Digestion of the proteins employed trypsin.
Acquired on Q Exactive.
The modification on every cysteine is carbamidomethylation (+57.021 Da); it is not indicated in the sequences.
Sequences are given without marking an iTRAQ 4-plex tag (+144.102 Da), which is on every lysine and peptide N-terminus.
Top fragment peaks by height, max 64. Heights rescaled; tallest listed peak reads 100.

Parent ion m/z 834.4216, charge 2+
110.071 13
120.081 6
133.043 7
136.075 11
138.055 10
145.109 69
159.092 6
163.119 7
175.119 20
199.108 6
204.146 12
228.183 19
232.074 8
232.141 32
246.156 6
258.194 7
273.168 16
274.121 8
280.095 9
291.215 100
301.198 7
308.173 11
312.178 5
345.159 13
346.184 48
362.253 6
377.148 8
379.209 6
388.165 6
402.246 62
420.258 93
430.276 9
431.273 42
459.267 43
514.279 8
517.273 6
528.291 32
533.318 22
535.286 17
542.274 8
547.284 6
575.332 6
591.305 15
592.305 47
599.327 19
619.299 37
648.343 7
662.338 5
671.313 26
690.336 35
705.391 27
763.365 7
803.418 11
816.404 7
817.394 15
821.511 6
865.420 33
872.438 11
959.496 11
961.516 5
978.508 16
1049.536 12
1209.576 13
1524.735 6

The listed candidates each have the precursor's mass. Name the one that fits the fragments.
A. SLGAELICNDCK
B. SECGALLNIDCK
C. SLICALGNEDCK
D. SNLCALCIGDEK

Answer D: SNLCALCIGDEK.

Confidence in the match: confident, 99%
Ions assigned: Imm-C(cam) = 133.04 | cleaved tag = 145.11 | a(1) = 204.15 | CA internal = 232.07 | b(1) = 232.14 | LC internal = 274.12 | y(1) = 291.22 | LCA internal = 345.16 | b(2) = 346.18 | NLC internal = 388.17 | y(2)-H2O = 402.25 | y(2) = 420.26 | a(3) = 431.27 | b(3) = 459.27 | y(3)-H2O = 517.27 | y(3) = 535.29 | a(4) = 591.31 | y(4) = 592.31 | b(4) = 619.30 | a(5) = 662.34 | b(5) = 690.34 | y(5) = 705.39 | b(6) = 803.42 | y(6) = 865.42 | y(7) = 978.51 | y(8) = 1049.54 | y(9) = 1209.58